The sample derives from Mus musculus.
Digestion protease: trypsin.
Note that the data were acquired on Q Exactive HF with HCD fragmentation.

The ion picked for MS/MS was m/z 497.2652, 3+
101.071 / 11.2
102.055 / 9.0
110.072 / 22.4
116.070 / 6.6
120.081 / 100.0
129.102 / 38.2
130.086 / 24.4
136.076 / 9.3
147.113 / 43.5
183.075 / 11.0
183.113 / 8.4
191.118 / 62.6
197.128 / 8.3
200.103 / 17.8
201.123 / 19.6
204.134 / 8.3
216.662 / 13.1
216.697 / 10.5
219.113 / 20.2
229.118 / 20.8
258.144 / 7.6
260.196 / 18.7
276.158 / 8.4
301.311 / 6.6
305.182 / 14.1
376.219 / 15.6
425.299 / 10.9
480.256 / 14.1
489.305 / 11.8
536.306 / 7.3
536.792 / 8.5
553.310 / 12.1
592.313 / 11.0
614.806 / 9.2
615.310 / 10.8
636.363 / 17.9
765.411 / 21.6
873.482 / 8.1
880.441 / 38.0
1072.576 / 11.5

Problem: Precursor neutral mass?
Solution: Computed: 1488.774 Da. Method: (m/z − 1.00728) × 3.

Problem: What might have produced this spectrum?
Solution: AFAQAQSHIFIEK - secure

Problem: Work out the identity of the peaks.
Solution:
101.071	Q immonium
102.055	E immonium
110.072	H immonium
120.081	F immonium
129.102	y1-18
130.086	y1-17
147.113	y1
191.118	a2
200.103	int(AQ)
219.113	b2
258.144	y2-18
276.158	y2
536.306	y4
536.792	y9(2+)
592.313	y10-17(2+)
873.482	y7
1072.576	y9

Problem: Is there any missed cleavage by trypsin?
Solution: None.

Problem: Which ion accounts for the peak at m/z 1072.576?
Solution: The peak at m/z 1072.576 is the ion y9, which here means the last 9 residues (AQSHIFIEK), charge 1+.

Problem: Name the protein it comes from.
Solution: Pregnancy zone protein (Pzp, Q61838), residues 1061 to 1073.

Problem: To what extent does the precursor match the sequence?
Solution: The theoretical value, m/z 497.2648, yields a relative error of +0.8 ppm.